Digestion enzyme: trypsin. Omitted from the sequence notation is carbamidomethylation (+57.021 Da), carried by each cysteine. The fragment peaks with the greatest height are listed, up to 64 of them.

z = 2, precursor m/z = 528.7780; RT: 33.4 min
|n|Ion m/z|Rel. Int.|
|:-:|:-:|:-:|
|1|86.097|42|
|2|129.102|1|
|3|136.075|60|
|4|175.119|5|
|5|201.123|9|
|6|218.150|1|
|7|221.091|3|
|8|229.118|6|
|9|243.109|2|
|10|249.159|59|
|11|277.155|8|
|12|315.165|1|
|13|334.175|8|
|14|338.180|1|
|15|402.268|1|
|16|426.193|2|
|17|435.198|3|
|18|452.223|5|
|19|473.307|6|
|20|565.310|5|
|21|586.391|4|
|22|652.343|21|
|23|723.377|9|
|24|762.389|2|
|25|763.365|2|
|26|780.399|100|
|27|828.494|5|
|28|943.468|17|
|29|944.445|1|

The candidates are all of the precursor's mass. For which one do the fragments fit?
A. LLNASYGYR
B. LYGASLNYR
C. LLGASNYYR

B.

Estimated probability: 0.99
Fragment annotation:
imm. L/I	86.097
imm. Y	136.075
y1+	175.119
internal SL	201.123
internal YG	221.091
a2+	249.159
b2+	277.155
internal SLN	315.165
b3+	334.175
y2+	338.180
y3-NH3+	435.198
y3+	452.223
y4+	565.310
y5+	652.343
y6+	723.377
y7-H2O+	762.389
y7-NH3+	763.365
y7+	780.399
y8+	943.468